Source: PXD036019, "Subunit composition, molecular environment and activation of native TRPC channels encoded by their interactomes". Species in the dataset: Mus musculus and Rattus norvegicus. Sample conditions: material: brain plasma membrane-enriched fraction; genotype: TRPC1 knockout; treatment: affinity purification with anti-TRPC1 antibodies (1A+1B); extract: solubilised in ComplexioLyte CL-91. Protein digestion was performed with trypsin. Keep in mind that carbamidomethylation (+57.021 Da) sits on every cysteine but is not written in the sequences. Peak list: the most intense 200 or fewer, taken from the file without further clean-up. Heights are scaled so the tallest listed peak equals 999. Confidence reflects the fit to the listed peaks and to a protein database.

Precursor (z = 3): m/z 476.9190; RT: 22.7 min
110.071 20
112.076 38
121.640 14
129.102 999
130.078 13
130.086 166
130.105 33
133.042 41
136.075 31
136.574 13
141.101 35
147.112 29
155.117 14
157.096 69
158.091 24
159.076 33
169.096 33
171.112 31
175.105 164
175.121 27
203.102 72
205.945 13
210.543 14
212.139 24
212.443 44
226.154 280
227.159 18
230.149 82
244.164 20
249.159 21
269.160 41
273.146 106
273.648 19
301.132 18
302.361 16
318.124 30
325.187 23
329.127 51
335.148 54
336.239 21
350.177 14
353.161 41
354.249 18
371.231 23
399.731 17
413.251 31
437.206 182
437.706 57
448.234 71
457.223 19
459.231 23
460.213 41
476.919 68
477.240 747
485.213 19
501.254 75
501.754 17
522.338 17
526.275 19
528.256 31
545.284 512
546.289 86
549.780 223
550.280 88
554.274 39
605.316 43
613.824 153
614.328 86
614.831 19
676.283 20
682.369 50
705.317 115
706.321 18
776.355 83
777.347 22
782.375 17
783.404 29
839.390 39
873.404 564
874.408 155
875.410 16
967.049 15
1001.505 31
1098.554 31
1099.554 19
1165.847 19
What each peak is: 133.042 imm(C(cam)), 141.101 internal PA-CO, 157.096 b3-H2O(2+), 158.091 y1-NH3, 169.096 internal PA, 175.105 a2, 175.121 y1, 203.102 b2, 212.139 internal TK-H2O, 226.154 internal KP, 227.159 internal KP+i, 230.149 internal TK, 273.146 y4(2+), 273.648 y4(2+)+i, 318.124 y2-NH3, 329.127 internal PAC, 335.148 y2, 353.161 y5(2+), 354.249 internal KPK, 437.206 y7(2+), 437.706 y7(2+)+i, 448.234 y3, 457.223 internal KPAC, 476.919 parent(3+), 501.254 y8(2+), 501.754 y8(2+)+i, 528.256 y4-NH3, 545.284 y4, 546.289 y4+i, 549.780 y9(2+), 550.280 y9(2+)+i, 554.274 internal PKPAC, 605.316 y10-NH3(2+), 613.824 y10(2+), 614.328 y10(2+)+i, 614.831 y10(2+)+2i, 705.317 y5, 706.321 y5+i, 776.355 y6, 777.347 y6+i, 873.404 y7, 874.408 y7+i, 875.410 y7+2i, 1001.505 y8, 1098.554 y9, 1099.554 y9+i
What it could be:
- TTKPKPACPLCR - secure, 99%
Chemical formula: C60H105N19O17S2 | Matched intensity: 59% | Cleavages seen: 10 of 11 | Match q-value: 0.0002